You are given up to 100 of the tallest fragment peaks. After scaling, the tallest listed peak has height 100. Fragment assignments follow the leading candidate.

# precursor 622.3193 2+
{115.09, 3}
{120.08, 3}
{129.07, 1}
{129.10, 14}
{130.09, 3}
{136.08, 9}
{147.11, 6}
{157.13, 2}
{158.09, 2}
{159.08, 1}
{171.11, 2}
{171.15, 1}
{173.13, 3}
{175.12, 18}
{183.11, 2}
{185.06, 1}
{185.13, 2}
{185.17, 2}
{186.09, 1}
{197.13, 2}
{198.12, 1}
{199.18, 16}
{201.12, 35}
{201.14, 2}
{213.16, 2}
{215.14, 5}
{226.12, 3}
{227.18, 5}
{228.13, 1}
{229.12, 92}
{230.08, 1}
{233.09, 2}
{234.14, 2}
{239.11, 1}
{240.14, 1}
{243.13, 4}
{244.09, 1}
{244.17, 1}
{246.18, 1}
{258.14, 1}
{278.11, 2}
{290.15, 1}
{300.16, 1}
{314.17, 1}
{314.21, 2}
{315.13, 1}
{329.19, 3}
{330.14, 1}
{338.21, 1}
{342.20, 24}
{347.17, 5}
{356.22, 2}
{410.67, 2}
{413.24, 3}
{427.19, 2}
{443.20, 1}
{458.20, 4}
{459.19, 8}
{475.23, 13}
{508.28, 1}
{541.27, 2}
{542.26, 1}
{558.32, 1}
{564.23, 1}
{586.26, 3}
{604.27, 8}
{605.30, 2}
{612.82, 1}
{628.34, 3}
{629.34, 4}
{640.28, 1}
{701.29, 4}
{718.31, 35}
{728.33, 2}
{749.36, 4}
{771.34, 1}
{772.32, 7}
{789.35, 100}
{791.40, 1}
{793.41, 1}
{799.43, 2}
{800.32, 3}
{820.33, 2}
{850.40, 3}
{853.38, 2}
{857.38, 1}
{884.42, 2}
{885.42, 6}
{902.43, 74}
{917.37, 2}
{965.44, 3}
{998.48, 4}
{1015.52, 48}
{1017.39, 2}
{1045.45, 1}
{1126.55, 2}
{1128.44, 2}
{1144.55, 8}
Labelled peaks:
ion	m/z
y1 +R	175.12
y2 +N(deam)	290.15
y3 +G	347.17
y4 +Q	475.23
y5 +E	604.27
y6 +N	718.31
y7 +A	789.35
y8 +I	902.43
y9 +I	1015.52
y10 +E	1144.55
b2 +VE	229.12
b3 +I	342.20
y1-NH3	158.09
y3-NH3	330.14
y4-NH3	458.20
y5-H2O	586.26
y6-NH3	701.29
y7-H2O	771.34
y7-NH3	772.32
y8-H2O	884.42
y9-NH3	998.48
y10-H2O	1126.55
a2	201.12
a3	314.21
internal-IA-CO	157.13
internal-IA	185.13
internal-AN	186.09
internal-II-CO	199.18
internal-EI-CO	215.14
internal-II	227.18
internal-EI	243.13
internal-NE	244.09
internal-ANE	315.13
internal-EII-H2O	338.21
internal-EII	356.22
Interpretation: VEIIANEQGN(deam)R
Certainty: 0.99
Runners-up: none in contention
Modifications: deamidation on N10
Formula: C51H86N16O20
Theoretical neutral mass: 1242.6204 Da
Precursor mass error: +2.9 ppm
Matched intensity: 78%
Bonds covered: 10 of 10
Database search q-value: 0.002
Measured neutral mass: 1242.624 Da
Order not shown by the fragments: none

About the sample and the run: Proteolytic enzyme: trypsin. Mass spectrometer: Orbitrap Fusion Lumos.